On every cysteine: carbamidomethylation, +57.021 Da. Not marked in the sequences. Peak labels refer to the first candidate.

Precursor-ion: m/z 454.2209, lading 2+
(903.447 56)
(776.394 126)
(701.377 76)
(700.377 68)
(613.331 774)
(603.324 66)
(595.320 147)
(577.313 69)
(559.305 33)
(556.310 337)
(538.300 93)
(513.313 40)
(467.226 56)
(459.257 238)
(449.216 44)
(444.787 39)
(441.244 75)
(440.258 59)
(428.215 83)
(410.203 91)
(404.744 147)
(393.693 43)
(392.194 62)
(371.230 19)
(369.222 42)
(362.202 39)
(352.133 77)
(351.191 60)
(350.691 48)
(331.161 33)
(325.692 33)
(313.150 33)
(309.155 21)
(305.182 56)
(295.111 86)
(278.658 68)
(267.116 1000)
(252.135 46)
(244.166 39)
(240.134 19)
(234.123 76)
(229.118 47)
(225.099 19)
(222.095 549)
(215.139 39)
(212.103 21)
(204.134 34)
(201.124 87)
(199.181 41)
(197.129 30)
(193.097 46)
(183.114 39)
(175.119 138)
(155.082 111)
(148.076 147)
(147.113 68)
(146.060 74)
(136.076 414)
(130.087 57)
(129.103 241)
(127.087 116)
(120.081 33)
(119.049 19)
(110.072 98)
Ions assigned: 147.113 y1; 204.134 y2; 305.182 y3; 362.202 y4; 459.257 y5; 556.310 y6; 278.658 y6++; 613.331 y7; 776.394 y8; 295.111 b2; 352.133 b3; 129.103 y1-H2O; 130.087 y1-NH3; 441.244 y5-H2O; 538.300 y6-H2O; 595.320 y7-H2O; 267.116 a2; 127.087 internal GP-CO; 155.082 internal GP; 252.135 internal GPP; 309.155 internal GPPG; 313.150 internal PGTG; 410.203 internal PPGTG; 136.076 imm Y
Likeliest peptide: MYGPPGTGK
Conf.: firm, 99%
Modified residues: none
Explained intensity: 61%
Observed mass: 906.427 Da

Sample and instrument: The sample under study is from Homo sapiens. How were the ions fragmented? By HCD.